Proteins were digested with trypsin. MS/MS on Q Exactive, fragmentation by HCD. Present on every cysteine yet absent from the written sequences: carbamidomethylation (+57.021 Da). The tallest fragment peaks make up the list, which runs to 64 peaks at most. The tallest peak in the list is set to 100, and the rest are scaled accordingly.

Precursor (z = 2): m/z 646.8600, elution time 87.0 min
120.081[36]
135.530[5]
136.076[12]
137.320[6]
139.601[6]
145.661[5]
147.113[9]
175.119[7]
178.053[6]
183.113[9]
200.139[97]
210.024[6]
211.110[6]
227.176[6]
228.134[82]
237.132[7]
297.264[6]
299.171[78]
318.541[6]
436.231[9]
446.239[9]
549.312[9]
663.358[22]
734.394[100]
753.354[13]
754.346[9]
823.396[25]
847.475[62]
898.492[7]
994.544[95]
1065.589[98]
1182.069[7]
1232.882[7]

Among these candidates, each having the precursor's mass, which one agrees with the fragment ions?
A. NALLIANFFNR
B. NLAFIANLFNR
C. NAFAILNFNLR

Choice B, NLAFIANLFNR. Matched b and y ions by option: 4 for A, 11 for B and 3 for C.

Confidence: near certain, 99%
Explained peaks:
- y1, 175.119
- y3, 436.231
- y4, 549.312
- y5, 663.358
- y6, 734.394
- y7, 847.475
- y8, 994.544
- y9, 1065.589
- b2, 228.134
- b3, 299.171
- b4, 446.239
- b2-NH3, 211.110
- a2, 200.139
- F immonium, 120.081